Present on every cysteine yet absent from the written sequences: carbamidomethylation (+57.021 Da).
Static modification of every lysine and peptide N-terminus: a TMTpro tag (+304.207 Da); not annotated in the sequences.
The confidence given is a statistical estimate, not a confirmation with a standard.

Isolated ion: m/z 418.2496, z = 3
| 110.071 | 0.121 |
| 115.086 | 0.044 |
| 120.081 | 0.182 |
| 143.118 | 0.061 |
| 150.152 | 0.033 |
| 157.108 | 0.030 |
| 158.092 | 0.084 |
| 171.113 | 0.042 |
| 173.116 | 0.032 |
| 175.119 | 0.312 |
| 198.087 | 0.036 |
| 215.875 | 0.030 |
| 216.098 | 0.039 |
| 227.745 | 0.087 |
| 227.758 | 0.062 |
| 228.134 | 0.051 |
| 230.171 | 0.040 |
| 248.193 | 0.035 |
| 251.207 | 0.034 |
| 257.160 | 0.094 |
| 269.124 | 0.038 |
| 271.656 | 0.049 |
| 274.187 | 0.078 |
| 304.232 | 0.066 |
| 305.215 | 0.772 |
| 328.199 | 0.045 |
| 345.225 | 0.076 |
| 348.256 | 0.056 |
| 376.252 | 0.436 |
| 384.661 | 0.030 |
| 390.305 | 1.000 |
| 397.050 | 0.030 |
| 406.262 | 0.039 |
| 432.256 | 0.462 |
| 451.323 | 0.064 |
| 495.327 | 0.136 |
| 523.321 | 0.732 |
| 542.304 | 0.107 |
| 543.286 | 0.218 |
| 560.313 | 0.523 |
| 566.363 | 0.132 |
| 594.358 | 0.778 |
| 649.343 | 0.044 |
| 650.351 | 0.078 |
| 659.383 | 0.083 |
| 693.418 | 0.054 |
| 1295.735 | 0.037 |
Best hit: AFAVQSAVR
Confidence: high, 99%
Formula: C50[13C]7H94N14[15N]2O15 | Intensity explained: 75% | Bonds covered: 8 of 8 | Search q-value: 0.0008 | Protein: Ribosome biogenesis protein BMS1 homolog (BMS1, Q14692) | Species: Homo sapiens | Neutral mass: 1251.727 Da | Order not shown by the fragments: none
Fragment assignments:
| 110.071 | 0.121 | [?]
| 115.086 | 0.044 | [?]
| 120.081 | 0.182 | [Imm-F]
| 143.118 | 0.061 | [internal-AV-CO]
| 150.152 | 0.033 | [?]
| 157.108 | 0.030 | [y1-H2O]
| 158.092 | 0.084 | [y1-NH3]
| 171.113 | 0.042 | [internal-AV]
| 173.116 | 0.032 | [y3++]
| 175.119 | 0.312 | [y1]
| 198.087 | 0.036 | [internal-QS-H2O]
| 215.875 | 0.030 | [?]
| 216.098 | 0.039 | [internal-QS]
| 227.745 | 0.087 | [?]
| 227.758 | 0.062 | [?]
| 228.134 | 0.051 | [internal-VQ]
| 230.171 | 0.040 | [?]
| 248.193 | 0.035 | [?]
| 251.207 | 0.034 | [?]
| 257.160 | 0.094 | [y2-NH3]
| 269.124 | 0.038 | [?]
| 271.656 | 0.049 | [y5-H2O++]
| 274.187 | 0.078 | [y2]
| 304.232 | 0.066 | [?]
| 305.215 | 0.772 | [cleaved tag]
| 328.199 | 0.045 | [y3-NH3]
| 345.225 | 0.076 | [y3]
| 348.256 | 0.056 | [a1]
| 376.252 | 0.436 | [b1]
| 384.661 | 0.030 | [?]
| 390.305 | 1.000 | [?]
| 397.050 | 0.030 | [?]
| 406.262 | 0.039 | [?]
| 432.256 | 0.462 | [y4]
| 451.323 | 0.064 | [?]
| 495.327 | 0.136 | [a2]
| 523.321 | 0.732 | [b2]
| 542.304 | 0.107 | [y5-H2O]
| 543.286 | 0.218 | [y5-NH3]
| 560.313 | 0.523 | [y5]
| 566.363 | 0.132 | [a3]
| 594.358 | 0.778 | [b3]
| 649.343 | 0.044 | [?]
| 650.351 | 0.078 | [?]
| 659.383 | 0.083 | [y6]
| 693.418 | 0.054 | [b4]
| 1295.735 | 0.037 | [?]

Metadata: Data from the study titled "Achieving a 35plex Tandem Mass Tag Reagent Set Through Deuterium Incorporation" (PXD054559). Organism of origin: Homo sapiens. The digest was prepared with trypsin. Fragmentation used: HCD.